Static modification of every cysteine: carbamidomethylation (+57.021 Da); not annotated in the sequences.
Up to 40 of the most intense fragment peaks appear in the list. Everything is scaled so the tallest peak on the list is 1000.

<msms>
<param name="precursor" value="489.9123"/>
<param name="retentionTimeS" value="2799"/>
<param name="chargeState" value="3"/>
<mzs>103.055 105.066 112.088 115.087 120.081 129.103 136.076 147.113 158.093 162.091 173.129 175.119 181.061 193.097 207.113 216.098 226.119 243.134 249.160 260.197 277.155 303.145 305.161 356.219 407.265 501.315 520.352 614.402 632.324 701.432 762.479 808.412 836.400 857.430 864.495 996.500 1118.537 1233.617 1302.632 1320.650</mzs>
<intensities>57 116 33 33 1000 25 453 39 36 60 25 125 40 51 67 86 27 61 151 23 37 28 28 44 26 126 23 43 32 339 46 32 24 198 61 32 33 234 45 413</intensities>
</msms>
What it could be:
1. FSGYRPQFYFR - 98%
Modified residues: none; Elemental formula: C72H94N18O16; Theoretical neutral mass: 1466.7095 Da; Matched intensity: 64%; Backbone bonds with an ion: 5 of 10; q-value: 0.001; Observed mass: 1466.715 Da
Marked peaks:
immonium R-NH3	112.088
immonium F	120.081
immonium Y	136.076
y1-NH3	158.093
y1	175.119
a2	207.113
internal PQ	226.119
y2-NH3	305.161
y4	632.324
a7	808.412
b7	836.400
y6	857.430
y7-NH3	996.500
y9	1233.617
y10-H2O	1302.632
y10	1320.650

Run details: Protease: trypsin. Spectra were acquired on Q Exactive.